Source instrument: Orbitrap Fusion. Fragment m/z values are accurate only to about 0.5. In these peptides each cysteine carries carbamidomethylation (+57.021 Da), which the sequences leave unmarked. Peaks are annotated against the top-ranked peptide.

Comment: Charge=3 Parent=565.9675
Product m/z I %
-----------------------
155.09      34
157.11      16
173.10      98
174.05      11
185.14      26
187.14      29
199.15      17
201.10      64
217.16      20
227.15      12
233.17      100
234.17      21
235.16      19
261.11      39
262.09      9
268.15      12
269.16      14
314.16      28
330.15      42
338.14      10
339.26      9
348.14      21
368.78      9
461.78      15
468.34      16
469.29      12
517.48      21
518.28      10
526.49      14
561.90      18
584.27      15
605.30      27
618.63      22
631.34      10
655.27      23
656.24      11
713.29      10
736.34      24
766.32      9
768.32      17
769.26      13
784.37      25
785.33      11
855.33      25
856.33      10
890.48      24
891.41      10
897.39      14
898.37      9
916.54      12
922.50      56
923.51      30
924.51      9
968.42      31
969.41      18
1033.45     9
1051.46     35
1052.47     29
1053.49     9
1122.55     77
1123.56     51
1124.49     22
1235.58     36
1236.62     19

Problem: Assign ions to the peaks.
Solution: 155.09 (y(1)) | 233.17 (a(2)) | 261.11 (b(2)) | 268.15 (y(2)) | 330.15 (b(3)-H2O) | 339.26 (y(3)) | 348.14 (b(3)) | 461.78 (y(8)++) | 468.34 (y(4)) | 526.49 (y(9)++) | 561.90 (y(10)++) | 605.30 (y(5)) | 736.34 (y(6)) | 922.50 (y(8)) | 923.51 (y(8) iso1) | 1033.45 (y(9)-H2O) | 1051.46 (y(9)) | 1052.47 (y(9) iso1) | 1122.55 (y(10)) | 1123.56 (y(10) iso1) | 1235.58 (y(11)) | 1236.62 (y(11) iso1)

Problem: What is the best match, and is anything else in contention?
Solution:
  IFSIIAEGEMHEAIK[Label:13C(6)15N(2)] (0.99)